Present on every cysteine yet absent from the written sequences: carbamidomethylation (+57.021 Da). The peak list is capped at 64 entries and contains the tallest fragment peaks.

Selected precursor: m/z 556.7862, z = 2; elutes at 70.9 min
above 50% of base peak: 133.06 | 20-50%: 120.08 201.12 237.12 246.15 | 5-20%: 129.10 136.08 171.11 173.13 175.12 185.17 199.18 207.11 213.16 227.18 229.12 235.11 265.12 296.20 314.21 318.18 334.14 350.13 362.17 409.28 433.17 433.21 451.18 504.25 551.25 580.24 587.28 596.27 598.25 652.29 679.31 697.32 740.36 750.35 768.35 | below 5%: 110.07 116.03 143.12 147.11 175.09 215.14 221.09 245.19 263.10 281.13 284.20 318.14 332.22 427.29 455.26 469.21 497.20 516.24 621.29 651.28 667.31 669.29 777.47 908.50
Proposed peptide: TYADFVAVLN
Confidence: 0.99
Also possible: nothing close
Share of listed intensity explained: 67%
Specificity: one end was not made by the enzyme
Fragment assignments: 133.06 is y1 | 246.15 is y2 | 237.12 is a2 | 120.08 is imm. F | 750.35 is b7-18 | 136.08 is imm. Y | 433.21 is int ADFV | 768.35 is b7 | 679.31 is b6-18 | 229.12 is y2-17 | 697.32 is b6 | 580.24 is b5-18 | 451.18 is b4 | 265.12 is b2 | 350.13 is int YAD | 598.25 is b5 | 318.18 is int FVA | 207.11 is int YA-28 | 362.17 is int DFV | 171.11 is int VA | 213.16 is int VL | 740.36 is a7 | 334.14 is int ADF | 433.17 is b4-18 | 235.11 is int YA | 185.17 is int VL-28 | 143.12 is int VA-28 | 263.10 is int DF | 318.14 is b3-18 | 284.20 is int AVL | 497.20 is int YADF | 116.03 is y1-17

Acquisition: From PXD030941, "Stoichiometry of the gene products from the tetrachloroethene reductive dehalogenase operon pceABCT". The proteins had been digested by trypsin. Spectrometer: Orbitrap Exploris 480.